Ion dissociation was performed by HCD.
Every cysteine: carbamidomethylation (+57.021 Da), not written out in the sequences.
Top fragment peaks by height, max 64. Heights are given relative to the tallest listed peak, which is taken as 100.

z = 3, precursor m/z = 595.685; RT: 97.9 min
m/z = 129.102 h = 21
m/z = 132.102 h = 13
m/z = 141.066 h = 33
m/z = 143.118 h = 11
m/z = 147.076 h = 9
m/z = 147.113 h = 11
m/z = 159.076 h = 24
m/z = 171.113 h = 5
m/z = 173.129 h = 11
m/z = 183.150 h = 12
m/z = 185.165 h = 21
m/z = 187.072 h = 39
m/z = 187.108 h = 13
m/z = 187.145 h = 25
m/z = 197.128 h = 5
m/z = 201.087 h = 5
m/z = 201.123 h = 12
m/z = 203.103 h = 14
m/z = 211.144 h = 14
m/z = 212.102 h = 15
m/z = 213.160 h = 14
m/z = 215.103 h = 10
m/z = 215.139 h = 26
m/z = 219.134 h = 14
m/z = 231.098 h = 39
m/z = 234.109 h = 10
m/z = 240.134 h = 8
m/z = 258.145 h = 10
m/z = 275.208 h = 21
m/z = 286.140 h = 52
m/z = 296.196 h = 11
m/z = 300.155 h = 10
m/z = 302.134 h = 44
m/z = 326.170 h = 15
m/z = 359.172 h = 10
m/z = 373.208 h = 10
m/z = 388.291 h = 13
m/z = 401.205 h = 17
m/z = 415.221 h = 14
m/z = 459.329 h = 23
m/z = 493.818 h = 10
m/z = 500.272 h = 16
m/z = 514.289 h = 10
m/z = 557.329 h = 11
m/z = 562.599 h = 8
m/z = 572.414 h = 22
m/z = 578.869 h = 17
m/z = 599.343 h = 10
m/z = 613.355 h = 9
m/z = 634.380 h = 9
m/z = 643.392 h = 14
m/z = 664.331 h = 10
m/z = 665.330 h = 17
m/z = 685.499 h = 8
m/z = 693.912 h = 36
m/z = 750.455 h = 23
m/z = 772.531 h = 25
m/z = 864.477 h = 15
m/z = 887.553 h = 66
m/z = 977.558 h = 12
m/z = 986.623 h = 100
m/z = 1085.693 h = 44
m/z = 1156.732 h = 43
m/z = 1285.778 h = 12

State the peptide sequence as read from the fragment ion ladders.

The precursor is at m/z 595.685, its charge is 3+, and its neutral mass is 1784.033 Da.

Start at 19.018 (water plus a proton) and follow the y series from the C-terminus:
y1 147.113: +128.095 = K
y2 275.208: +128.095 = K
y3 388.291: +113.083 = L/I
y4 459.329: +71.038 = A
y5 572.414: +113.085 = L/I
y6 685.499: +113.085 = L/I
y7 772.531: +87.032 = S
y8 887.553: +115.022 = D
y9 986.623: +99.070 = V
y10 1085.693: +99.070 = V
y11 1156.732: +71.039 = A
y12 1285.778: +129.046 = E
Between the last y ion and the whole peptide (MH+): 499.26 = an unread stretch

Beginning at a proton (1.007), read the b ions from the N-terminus:
b? 187.072: +186.065 = a gap that may be W, or A + D, or E + G (this step gives no order)
b? 286.140: +99.068 = V
b? 500.272: +214.132 = a gap that may be L/I + T (this step gives no order)

From these steps alone: (186.065 Da)V(214.132 Da)EAVVDSLLALKK. L stands for leucine or isoleucine, which have the same mass.

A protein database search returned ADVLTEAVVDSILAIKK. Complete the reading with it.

186.065 Da is AD, whose residues add up to 186.064.
214.132 Da is LT, whose residues add up to 214.132.
Total: 1784.030 Da calculated, 1784.033 Da from the precursor.

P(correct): 0.99
Matched peaks:
| m/z | ion |
|---|---|
| 129.102 | y1-H2O |
| 143.118 | int. AV-CO |
| 147.113 | y1 |
| 159.076 | a2 |
| 171.113 | int. AV |
| 173.129 | int. SI-CO |
| 185.165 | int. VL-CO |
| 187.072 | b2 |
| 187.108 | int. DV-CO |
| 187.145 | int. LT-CO |
| 197.128 | int. LT-H2O |
| 201.087 | int. EA |
| 201.123 | int. SI |
| 203.103 | int. TE-CO |
| 213.160 | int. VL |
| 215.103 | int. DV |
| 215.139 | int. LT |
| 231.098 | int. TE |
| 258.145 | a3 |
| 275.208 | y2 |
| 286.140 | b3 |
| 300.155 | int. EAV |
| 302.134 | int. TEA |
| 388.291 | y3 |
| 401.205 | int. TEAV |
| 415.221 | int. LTEA |
| 459.329 | y4 |
| 493.818 | y9^2 |
| 500.272 | b5 |
| 572.414 | y5 |
| 578.869 | y11^2 |
| 634.380 | y12-H2O^2 |
| 643.392 | y12^2 |
| 685.499 | y6 |
| 693.912 | y13^2 |
| 750.455 | y14^2 |
| 772.531 | y7 |
| 887.553 | y8 |
| 986.623 | y9 |
| 1085.693 | y10 |
| 1156.732 | y11 |
| 1285.778 | y12 |